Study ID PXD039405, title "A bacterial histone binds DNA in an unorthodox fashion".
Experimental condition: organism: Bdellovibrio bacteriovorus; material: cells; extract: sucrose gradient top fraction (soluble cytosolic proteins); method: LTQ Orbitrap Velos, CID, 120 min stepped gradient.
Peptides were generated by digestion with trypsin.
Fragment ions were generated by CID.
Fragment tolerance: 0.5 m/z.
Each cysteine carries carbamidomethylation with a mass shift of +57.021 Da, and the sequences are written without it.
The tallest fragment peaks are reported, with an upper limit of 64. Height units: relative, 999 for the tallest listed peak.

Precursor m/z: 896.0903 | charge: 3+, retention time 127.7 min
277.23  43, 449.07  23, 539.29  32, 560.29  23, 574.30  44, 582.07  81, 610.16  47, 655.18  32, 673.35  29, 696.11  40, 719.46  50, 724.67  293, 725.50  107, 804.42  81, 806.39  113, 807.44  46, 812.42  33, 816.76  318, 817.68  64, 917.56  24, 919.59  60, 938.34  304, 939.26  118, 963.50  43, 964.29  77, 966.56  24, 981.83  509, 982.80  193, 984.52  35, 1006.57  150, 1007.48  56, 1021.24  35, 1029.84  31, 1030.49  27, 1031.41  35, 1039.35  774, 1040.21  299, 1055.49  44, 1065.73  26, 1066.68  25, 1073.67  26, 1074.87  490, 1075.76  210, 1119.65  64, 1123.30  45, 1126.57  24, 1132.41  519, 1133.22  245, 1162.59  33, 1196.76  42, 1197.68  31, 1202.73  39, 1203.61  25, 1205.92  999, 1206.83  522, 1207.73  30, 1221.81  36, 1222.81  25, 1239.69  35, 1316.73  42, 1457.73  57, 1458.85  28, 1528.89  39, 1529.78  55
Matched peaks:
mz,ion
1205.92,y24 2+
1039.35,y21 2+
1132.41,y23 2+
981.83,y20 2+
1074.87,y22 2+
816.76,y16 2+
938.34,y19 2+
724.67,y14 2+
806.39,b16 2+
582.07,y11 2+
804.42,y24 3+
610.16,b5
574.30,y5
1055.49,b10
277.23,b2
1239.69,b12
984.52,b9
812.42,b7
1162.59,y11
539.29,b4
1126.57,b11
Top hit: FEFDADSTAAALGIDSIAMADRGDAR
Estimated probability: 99%
Elemental formula: C113H176N32O42S; Calculated mass: 2685.2341 Da; Matched intensity: 60%; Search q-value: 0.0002; Protein match: Flagellin (fliC1, Q5W1M9); Position in protein: 161-186; Organism: Bdellovibrio bacteriovorus; Measured neutral mass: 2685.249 Da